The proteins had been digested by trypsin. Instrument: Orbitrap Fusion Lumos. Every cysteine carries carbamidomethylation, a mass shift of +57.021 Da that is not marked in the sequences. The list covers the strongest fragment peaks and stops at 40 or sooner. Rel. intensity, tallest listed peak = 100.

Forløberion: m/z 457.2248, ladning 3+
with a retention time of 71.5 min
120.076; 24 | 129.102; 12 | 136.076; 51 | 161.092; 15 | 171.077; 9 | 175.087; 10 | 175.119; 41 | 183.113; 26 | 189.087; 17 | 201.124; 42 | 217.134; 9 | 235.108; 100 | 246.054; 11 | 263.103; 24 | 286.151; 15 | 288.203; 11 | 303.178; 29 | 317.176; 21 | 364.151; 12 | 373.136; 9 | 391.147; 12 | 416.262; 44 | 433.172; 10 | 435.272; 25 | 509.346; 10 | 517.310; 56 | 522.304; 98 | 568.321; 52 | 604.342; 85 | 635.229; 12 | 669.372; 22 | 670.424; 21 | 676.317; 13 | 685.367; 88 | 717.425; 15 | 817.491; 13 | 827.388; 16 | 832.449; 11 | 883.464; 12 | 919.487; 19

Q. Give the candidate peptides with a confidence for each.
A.
1. DFTSSDLSTLQR (prob. 99%)

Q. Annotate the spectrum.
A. 175.119 [y(1)]; 303.178 [y(2)]; 416.262 [y(3)]; 517.310 [y(4)]; 604.342 [y(5)]; 717.425 [y(6)]; 832.449 [y(7)]; 919.487 [y(8)]; 263.103 [b(2)]; 364.151 [b(3)]; 286.151 [y(2)-NH3]; 433.172 [b(4)-H2O]; 635.229 [b(6)-H2O]; 235.108 [a(2)]; 161.092 [int(TS-CO)]; 171.077 [int(TS-H2O)]; 183.113 [int(LS-H2O)]; 189.087 [int(TS)]; 201.124 [int(LS)]; 391.147 [int(TSSD)]

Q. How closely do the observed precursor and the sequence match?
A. The calculated m/z equals 457.2247; accordingly, the error equals +0.3 ppm.

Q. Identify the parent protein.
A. Cytosol aminopeptidase (g.23115, A0A1B6EK62, Cuerna arida), residues 466 to 477.

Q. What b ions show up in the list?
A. b2 and b3.